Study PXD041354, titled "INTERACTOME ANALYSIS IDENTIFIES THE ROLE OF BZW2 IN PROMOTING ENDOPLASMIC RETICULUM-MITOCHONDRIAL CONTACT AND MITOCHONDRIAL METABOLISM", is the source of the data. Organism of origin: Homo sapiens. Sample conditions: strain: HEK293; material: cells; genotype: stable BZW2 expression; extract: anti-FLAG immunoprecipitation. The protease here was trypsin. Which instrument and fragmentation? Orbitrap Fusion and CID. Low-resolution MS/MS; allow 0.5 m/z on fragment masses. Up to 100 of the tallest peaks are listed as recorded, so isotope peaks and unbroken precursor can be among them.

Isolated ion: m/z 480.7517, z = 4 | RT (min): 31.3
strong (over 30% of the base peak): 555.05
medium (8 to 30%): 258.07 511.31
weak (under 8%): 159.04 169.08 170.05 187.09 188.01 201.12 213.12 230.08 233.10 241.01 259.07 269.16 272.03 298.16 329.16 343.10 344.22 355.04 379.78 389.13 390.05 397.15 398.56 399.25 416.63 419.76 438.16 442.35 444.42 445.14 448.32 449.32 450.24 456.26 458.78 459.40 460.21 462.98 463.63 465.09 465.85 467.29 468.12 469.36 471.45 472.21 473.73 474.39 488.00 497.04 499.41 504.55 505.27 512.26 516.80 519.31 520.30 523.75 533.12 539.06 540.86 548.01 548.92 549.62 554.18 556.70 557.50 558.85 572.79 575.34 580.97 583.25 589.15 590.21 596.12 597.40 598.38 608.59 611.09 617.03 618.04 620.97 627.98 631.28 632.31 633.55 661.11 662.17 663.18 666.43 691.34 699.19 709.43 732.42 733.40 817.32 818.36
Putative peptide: AWMAEK(+8.01)DANSVTSSLR(+10.01)K(+8.01)
Estimated probability: 90%
Mods: a heavy SILAC label on K6, a heavy SILAC label on R16 and a heavy SILAC label on K17
Chemical formula: C62[13C]18H132N16[15N]8O27S
Share of listed intensity explained: 71%
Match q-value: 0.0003
Species: Homo sapiens
Neutral mass: 1918.978 Da
Fragment assignments:
ion	m/z
y15^3	555.05
y14^3	511.31
b2	258.07
y16^3	617.03
a2	230.08